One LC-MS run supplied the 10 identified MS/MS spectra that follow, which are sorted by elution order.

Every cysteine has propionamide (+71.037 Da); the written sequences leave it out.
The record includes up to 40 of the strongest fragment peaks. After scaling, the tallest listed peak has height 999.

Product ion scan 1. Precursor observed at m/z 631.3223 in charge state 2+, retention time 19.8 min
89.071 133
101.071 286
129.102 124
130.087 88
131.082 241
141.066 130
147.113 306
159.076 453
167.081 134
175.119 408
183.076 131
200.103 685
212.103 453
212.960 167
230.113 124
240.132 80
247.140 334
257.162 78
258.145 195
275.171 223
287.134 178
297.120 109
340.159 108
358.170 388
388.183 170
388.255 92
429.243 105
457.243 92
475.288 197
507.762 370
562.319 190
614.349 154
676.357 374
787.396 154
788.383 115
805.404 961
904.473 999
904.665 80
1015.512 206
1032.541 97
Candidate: ASAQVENSSLQK, probability 99%
Cleavages seen: 10 of 11; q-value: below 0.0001; Protein's organism: Bos taurus
Peaks accounted for:
89.071 133 none
101.071 286 imm(Q)
129.102 124 y1-18
130.087 88 y1-17
131.082 241 a2
141.066 130 b2-18
147.113 306 y1
159.076 453 b2
167.081 134 none
175.119 408 none
183.076 131 none
200.103 685 int AQ
212.103 453 b3-18
212.960 167 none
230.113 124 b3
240.132 80 none
247.140 334 none
257.162 78 y2-18
258.145 195 y2-17
275.171 223 y2
287.134 178 int SAQ
297.120 109 none
340.159 108 b4-18
358.170 388 b4
388.183 170 none
388.255 92 y3
429.243 105 a5
457.243 92 b5
475.288 197 y4
507.762 370 y9-18(2+)
562.319 190 y5
614.349 154 none
676.357 374 y6
787.396 154 y7-18
788.383 115 y7-17
805.404 961 y7
904.473 999 y8
904.665 80 none
1015.512 206 y9-17
1032.541 97 none

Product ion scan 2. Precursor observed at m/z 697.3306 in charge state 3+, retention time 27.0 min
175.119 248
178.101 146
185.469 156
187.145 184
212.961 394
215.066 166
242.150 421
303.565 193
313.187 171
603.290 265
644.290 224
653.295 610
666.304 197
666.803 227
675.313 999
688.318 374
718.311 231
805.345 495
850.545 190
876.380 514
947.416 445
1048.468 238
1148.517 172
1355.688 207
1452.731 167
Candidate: IQAAASTPSNTTAASDANAGDR, probability 90%
Cleavages seen: 9 of 21; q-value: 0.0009; Protein's organism: Bos taurus
Peaks accounted for:
175.119 248 y1
178.101 146 none
185.469 156 none
187.145 184 none
212.961 394 none
215.066 166 none
242.150 421 b2
303.565 193 none
313.187 171 b3
603.290 265 y6
644.290 224 none
653.295 610 none
666.304 197 none
666.803 227 none
675.313 999 none
688.318 374 none
718.311 231 y7
805.345 495 y8
850.545 190 none
876.380 514 y9
947.416 445 y10
1048.468 238 y11
1148.517 172 none
1355.688 207 none
1452.731 167 none

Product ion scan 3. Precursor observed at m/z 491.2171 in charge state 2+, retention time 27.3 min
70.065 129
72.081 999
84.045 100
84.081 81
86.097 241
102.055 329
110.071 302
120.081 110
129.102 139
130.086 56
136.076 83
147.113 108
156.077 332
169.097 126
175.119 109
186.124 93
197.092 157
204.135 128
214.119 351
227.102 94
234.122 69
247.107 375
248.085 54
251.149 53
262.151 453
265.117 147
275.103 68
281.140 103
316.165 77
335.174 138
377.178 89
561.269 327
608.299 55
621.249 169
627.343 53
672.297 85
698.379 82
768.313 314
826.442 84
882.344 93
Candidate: VNFEDDSR, probability 99%
Cleavages seen: 5 of 7; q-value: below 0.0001; Protein's organism: Bos taurus
Peaks accounted for:
70.065 129 none
72.081 999 imm(V)
84.045 100 imm(E-18)
84.081 81 none
86.097 241 none
102.055 329 imm(E)
110.071 302 none
120.081 110 imm(F)
129.102 139 none
130.086 56 none
136.076 83 none
147.113 108 none
156.077 332 none
169.097 126 none
175.119 109 y1
186.124 93 a2
197.092 157 b2-17
204.135 128 none
214.119 351 b2
227.102 94 none
234.122 69 none
247.107 375 none
248.085 54 none
251.149 53 none
262.151 453 y2
265.117 147 none
275.103 68 none
281.140 103 none
316.165 77 none
335.174 138 none
377.178 89 y3
561.269 327 none
608.299 55 none
621.249 169 y5
627.343 53 none
672.297 85 none
698.379 82 none
768.313 314 y6
826.442 84 none
882.344 93 none

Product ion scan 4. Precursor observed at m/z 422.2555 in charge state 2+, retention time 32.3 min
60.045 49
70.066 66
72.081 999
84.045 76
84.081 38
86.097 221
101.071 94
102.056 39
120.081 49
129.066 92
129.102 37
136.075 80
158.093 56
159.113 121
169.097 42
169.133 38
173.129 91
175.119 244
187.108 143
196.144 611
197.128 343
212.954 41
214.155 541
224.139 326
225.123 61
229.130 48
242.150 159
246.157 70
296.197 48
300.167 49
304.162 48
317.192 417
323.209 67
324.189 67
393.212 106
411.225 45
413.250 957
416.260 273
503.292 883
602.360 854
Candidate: QIVSVAAR, probability 99%
Cleavages seen: 6 of 7; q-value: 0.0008; Protein's organism: Bos taurus
Peaks accounted for:
60.045 49 imm(S)
70.066 66 none
72.081 999 imm(V)
84.045 76 imm(Q-17)
84.081 38 none
86.097 221 imm(L/I)
101.071 94 a1
102.056 39 none
120.081 49 none
129.066 92 none
129.102 37 none
136.075 80 none
158.093 56 y1-17
159.113 121 int VS-28
169.097 42 int VS-18
169.133 38 none
173.129 91 none
175.119 244 y1
187.108 143 int VS
196.144 611 none
197.128 343 none
212.954 41 none
214.155 541 a2
224.139 326 b2-18
225.123 61 b2-17
229.130 48 y2-17
242.150 159 b2
246.157 70 y2
296.197 48 none
300.167 49 y3-17
304.162 48 none
317.192 417 y3
323.209 67 b3-18
324.189 67 b3-17
393.212 106 none
411.225 45 b4-17
413.250 957 p-18(2+)
416.260 273 y4
503.292 883 y5
602.360 854 y6

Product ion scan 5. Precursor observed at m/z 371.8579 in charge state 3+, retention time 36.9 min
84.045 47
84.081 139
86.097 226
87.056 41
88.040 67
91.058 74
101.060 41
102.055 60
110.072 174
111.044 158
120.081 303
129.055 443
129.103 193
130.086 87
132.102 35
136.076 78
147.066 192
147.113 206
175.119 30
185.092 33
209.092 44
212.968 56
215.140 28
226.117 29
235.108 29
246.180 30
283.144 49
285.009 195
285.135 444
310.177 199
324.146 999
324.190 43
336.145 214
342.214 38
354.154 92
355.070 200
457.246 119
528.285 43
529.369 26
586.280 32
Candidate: NKVEDAFYK, probability 99%
Cleavages seen: 5 of 8; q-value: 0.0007; Protein's organism: Bos taurus
Peaks accounted for:
84.045 47 imm(E-18)
84.081 139 imm(K-17)
86.097 226 none
87.056 41 a1
88.040 67 imm(D)
91.058 74 none
101.060 41 none
102.055 60 imm(E)
110.072 174 none
111.044 158 none
120.081 303 imm(F)
129.055 443 none
129.103 193 y1-18
130.086 87 y1-17
132.102 35 none
136.076 78 imm(Y)
147.066 192 none
147.113 206 y1
175.119 30 none
185.092 33 none
209.092 44 none
212.968 56 none
215.140 28 none
226.117 29 b2-17
235.108 29 none
246.180 30 none
283.144 49 none
285.009 195 none
285.135 444 b5-17(2+)
310.177 199 y2
324.146 999 none
324.190 43 none
336.145 214 none
342.214 38 b3
354.154 92 none
355.070 200 none
457.246 119 y3
528.285 43 y4
529.369 26 none
586.280 32 b5

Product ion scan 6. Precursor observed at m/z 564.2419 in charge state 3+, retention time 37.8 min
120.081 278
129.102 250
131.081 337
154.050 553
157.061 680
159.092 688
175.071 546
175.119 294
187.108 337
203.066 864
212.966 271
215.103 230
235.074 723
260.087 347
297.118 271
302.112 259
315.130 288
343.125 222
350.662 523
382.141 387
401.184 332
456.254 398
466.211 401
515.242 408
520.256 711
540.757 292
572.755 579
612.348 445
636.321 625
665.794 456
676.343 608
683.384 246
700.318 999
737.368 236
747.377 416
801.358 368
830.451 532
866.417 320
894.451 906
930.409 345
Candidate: SDGTWDVETPHGSM(+15.99)R, probability 99%
Cleavages seen: 10 of 14; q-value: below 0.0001; Protein's organism: Bos taurus
Peaks accounted for:
120.081 278 none
129.102 250 none
131.081 337 none
154.050 553 none
157.061 680 none
159.092 688 imm(W)
175.071 546 a2
175.119 294 y1
187.108 337 int DV-28
203.066 864 b2
212.966 271 none
215.103 230 int DV
235.074 723 none
260.087 347 b3
297.118 271 none
302.112 259 int WD
315.130 288 none
343.125 222 b4-18
350.662 523 y6(2+)
382.141 387 none
401.184 332 y7(2+)
456.254 398 none
466.211 401 y4
515.242 408 y9(2+)
520.256 711 none
540.757 292 y10-64(2+)
572.755 579 y10(2+)
612.348 445 none
636.321 625 y6-64
665.794 456 y11(2+)
676.343 608 none
683.384 246 none
700.318 999 y6
737.368 236 y7-64
747.377 416 none
801.358 368 y7
830.451 532 none
866.417 320 none
894.451 906 none
930.409 345 y8
Probable second peptide in the scan: SM(+15.99)FAGVPTM(+15.99)R, charge 2, m/z 564.76; its peaks: 235.074: b2, 382.141: b3, 520.256: y4, 676.343: y6, 747.377: y7, 894.451: y8

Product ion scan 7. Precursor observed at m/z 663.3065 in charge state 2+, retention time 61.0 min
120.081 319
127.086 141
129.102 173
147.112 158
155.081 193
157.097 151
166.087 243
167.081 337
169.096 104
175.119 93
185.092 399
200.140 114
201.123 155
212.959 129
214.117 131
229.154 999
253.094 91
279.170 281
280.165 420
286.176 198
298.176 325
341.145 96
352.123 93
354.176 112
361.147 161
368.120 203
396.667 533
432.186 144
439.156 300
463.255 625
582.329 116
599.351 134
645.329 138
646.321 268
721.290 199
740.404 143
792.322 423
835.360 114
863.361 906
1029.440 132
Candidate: DHDAPGQAAPSLF, probability 99%
Cleavages seen: 8 of 12; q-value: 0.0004; Protein's organism: Bos taurus
Peaks accounted for:
120.081 319 imm(F)
127.086 141 int PG-28
129.102 173 none
147.112 158 none
155.081 193 int PG
157.097 151 int PS-28
166.087 243 y1
167.081 337 int PS-18
169.096 104 int AP
175.119 93 none
185.092 399 int PS
200.140 114 none
201.123 155 int SL
212.959 129 none
214.117 131 none
229.154 999 none
253.094 91 b2
279.170 281 y2
280.165 420 int PSL-18
286.176 198 none
298.176 325 int PSL
341.145 96 int DAPG
352.123 93 none
354.176 112 int APGQ
361.147 161 b7(2+)
368.120 203 b3
396.667 533 b8(2+)
432.186 144 b9(2+)
439.156 300 b4
463.255 625 y4
582.329 116 none
599.351 134 none
645.329 138 none
646.321 268 none
721.290 199 b7
740.404 143 none
792.322 423 b8
835.360 114 none
863.361 906 b9
1029.440 132 b11-18

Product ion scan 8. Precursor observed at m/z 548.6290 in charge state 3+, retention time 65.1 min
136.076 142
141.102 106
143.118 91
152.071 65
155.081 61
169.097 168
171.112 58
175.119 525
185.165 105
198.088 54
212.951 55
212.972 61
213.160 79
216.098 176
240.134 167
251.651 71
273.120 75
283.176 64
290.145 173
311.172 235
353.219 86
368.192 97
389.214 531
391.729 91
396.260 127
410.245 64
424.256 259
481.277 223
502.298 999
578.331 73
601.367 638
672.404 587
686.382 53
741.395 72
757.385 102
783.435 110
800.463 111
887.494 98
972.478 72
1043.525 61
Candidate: VLQLM(+15.99)ENQIGVVER, probability 90%
Cleavages seen: 5 of 13; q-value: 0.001; Protein's organism: Bos taurus
Peaks accounted for:
136.076 142 none
141.102 106 none
143.118 91 none
152.071 65 none
155.081 61 none
169.097 168 none
171.112 58 none
175.119 525 y1
185.165 105 a2
198.088 54 none
212.951 55 none
212.972 61 none
213.160 79 b2
216.098 176 none
240.134 167 none
251.651 71 y4(2+)
273.120 75 none
283.176 64 none
290.145 173 none
311.172 235 none
353.219 86 none
368.192 97 none
389.214 531 none
391.729 91 y7-18(2+)
396.260 127 none
410.245 64 none
424.256 259 none
481.277 223 none
502.298 999 y4
578.331 73 none
601.367 638 none
672.404 587 y6
686.382 53 none
741.395 72 none
757.385 102 none
783.435 110 y7-17
800.463 111 y7
887.494 98 none
972.478 72 b8
1043.525 61 none

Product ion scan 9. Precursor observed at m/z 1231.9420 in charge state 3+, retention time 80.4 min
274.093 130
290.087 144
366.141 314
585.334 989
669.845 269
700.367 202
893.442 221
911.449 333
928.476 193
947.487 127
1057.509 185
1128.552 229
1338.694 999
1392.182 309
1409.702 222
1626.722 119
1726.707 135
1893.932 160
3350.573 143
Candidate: AEPTPVASSAPPASSLYSSPVNSSAPLAEDIDPELAR, probability 90%
Cleavages seen: 9 of 36; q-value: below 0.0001; Protein's organism: Bos taurus
Peaks accounted for:
274.093 130 none
290.087 144 none
366.141 314 none
585.334 989 y5
669.845 269 y12(2+)
700.367 202 y6
893.442 221 b10-18
911.449 333 b10
928.476 193 y8
947.487 127 y18(2+)
1057.509 185 y9
1128.552 229 y10
1338.694 999 y12
1392.182 309 y27(2+)
1409.702 222 y13
1626.722 119 none
1726.707 135 none
1893.932 160 y18
3350.573 143 none

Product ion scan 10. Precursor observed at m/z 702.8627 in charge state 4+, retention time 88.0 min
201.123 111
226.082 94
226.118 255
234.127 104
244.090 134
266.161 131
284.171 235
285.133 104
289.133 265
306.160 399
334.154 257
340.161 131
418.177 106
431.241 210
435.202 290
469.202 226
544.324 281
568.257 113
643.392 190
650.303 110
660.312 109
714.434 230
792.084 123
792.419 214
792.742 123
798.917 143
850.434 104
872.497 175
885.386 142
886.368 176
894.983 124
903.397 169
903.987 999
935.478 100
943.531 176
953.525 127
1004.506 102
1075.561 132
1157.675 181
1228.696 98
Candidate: WFTPQNEVPLCGHATLASAAVLFHK, probability 99%
Cleavages seen: 15 of 24; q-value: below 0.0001; Protein's organism: Bos taurus
Peaks accounted for:
201.123 111 none
226.082 94 int NE-18
226.118 255 int PQ
234.127 104 none
244.090 134 int NE
266.161 131 y2-18
284.171 235 y2
285.133 104 int FH
289.133 265 none
306.160 399 a2
334.154 257 b2
340.161 131 int PQN
418.177 106 none
431.241 210 y3
435.202 290 b3
469.202 226 int PQNE
544.324 281 y4
568.257 113 none
643.392 190 y5
650.303 110 int PLCGHA
660.312 109 b5
714.434 230 y6
792.084 123 y22(3+)
792.419 214 y22(3+)+i
792.742 123 none
798.917 143 y15(2+)
850.434 104 none
872.497 175 y8
885.386 142 b7-18
886.368 176 b7-17
894.983 124 y17-18(2+)
903.397 169 b7
903.987 999 y17(2+)
935.478 100 none
943.531 176 y9
953.525 127 y18(2+)
1004.506 102 none
1075.561 132 none
1157.675 181 y11
1228.696 98 y12

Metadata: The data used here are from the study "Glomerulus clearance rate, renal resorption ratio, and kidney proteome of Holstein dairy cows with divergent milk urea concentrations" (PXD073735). The sample derives from Bos taurus. Recorded for this sample: strain: German Holstein; material: kidney cortex and medulla; medium: total mixed ration, 15% crude protein. The protease here was trypsin. Analysis was carried out on Q Exactive HF.